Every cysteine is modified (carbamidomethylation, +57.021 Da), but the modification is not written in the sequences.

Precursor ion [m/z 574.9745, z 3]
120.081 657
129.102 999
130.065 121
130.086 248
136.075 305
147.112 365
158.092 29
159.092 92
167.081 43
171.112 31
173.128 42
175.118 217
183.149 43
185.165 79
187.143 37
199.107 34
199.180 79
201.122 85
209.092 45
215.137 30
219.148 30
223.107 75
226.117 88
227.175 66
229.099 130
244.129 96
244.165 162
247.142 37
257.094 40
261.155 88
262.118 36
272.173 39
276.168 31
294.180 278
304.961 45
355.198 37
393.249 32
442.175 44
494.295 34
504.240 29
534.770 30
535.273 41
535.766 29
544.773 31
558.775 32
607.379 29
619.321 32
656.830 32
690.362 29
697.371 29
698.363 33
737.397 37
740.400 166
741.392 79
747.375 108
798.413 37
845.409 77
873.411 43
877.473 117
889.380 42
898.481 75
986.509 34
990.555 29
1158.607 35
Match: KDPDRGYGAGVITVFK, probability 90%
Calculated mass: 1721.9101 Da
Bond coverage: 6 of 15
Residues whose order the peaks leave open: K1-D2, P3-V11
Interpreted peaks: 147.112 is y1+ +K | 294.180 is y2+ +F | 393.249 is y3+ +V | 494.295 is y4+ +T | 607.379 is y5+ +I | 740.400 is y14++ | 244.129 is b2+ +KD | 558.775 is b11++ | 129.102 is y1-H2O+ | 130.086 is y1-NH3+ | 276.168 is y2-H2O+ | 226.117 is b2-H2O+ | 656.830 is b13-H2O++ | 120.081 is imm(F) | 136.075 is imm(Y)

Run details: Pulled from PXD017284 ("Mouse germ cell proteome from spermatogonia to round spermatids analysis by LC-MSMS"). Taxon: Mus musculus. Sample conditions: material: male germ cells; fraction: fraction 4. Protein digestion was performed with trypsin. Note that the data were acquired on Q Exactive HF with HCD fragmentation.